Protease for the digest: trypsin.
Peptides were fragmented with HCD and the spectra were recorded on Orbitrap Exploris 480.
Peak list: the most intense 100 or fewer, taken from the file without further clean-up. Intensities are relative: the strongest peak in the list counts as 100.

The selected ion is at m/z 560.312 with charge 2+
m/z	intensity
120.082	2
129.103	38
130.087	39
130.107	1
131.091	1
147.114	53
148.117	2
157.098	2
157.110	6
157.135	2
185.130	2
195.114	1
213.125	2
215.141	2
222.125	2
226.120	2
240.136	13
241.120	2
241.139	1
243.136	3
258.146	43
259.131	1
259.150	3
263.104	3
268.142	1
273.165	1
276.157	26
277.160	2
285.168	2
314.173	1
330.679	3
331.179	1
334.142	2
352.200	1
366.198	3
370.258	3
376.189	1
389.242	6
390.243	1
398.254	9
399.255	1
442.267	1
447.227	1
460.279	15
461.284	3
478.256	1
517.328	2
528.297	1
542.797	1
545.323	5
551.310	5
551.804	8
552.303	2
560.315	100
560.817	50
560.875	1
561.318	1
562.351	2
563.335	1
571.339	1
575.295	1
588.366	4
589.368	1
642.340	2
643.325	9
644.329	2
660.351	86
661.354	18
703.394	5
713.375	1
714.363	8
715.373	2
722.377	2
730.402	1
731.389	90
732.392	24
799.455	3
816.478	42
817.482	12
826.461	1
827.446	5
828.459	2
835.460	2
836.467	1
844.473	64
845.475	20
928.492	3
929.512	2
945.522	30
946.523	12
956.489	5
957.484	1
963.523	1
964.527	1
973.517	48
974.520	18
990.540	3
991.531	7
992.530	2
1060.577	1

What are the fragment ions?
120.082 imm. F | 129.103 y1-H2O+ | 130.087 y1-NH3+ | 130.107 y1-H2O+ M+1 | 131.091 y1-NH3+ M+1 | 147.114 y1+ | 148.117 y1+ M+1 | 157.135 AL-CO internal | 185.130 AL internal | 215.141 LE-CO internal | 243.136 LE internal | 258.146 y2-H2O+ | 259.131 y2-NH3+ | 259.150 y2-H2O+ M+1 | 263.104 FD internal | 268.142 b2-NH3+ | 273.165 b4++ | 276.157 y2+ | 277.160 y2+ M+1 | 285.168 b2+ | 314.173 ALE internal | 330.679 b5++ | 331.179 b5++ M+1 | 334.142 FDA internal | 366.198 b6++ | 370.258 a3+ | 376.189 IFD internal | 389.242 y3+ | 390.243 y3+ M+1 | 398.254 b3+ | 399.255 b3+ M+1 | 442.267 y4-H2O+ | 447.227 IFDA internal | 460.279 y4+ | 461.284 y4+ M+1 | 478.256 b8-H2O++ | 517.328 a4+ | 528.297 b4-NH3+ | 545.323 b4+ | 551.310 precursor-H2O++ | 551.804 precursor-NH3++ | 552.303 precursor-NH3++ M+1 | 560.315 precursor++ | 560.817 precursor++ M+1 | 561.318 precursor++ M+2 | 642.340 b5-H2O+ | 643.325 b5-NH3+ | 644.329 b5-NH3+ M+1 | 660.351 b5+ | 661.354 b5+ M+1 | 703.394 a6+ | 713.375 b6-H2O+ | 714.363 b6-NH3+ | 722.377 y6+ | 731.389 b6+ | 732.392 b6+ M+1 | 816.478 a7+ | 817.482 a7+ M+1 | 826.461 b7-H2O+ | 827.446 b7-NH3+ | 835.460 y7+ | 836.467 y7+ M+1 | 844.473 b7+ | 845.475 b7+ M+1 | 945.522 a8+ | 946.523 a8+ M+1 | 956.489 b8-NH3+ | 957.484 b8-NH3+ M+1 | 963.523 y8+ | 964.527 y8+ M+1 | 973.517 b8+ | 974.520 b8+ M+1

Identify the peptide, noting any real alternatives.
1) RQIFDALEK, probability 99%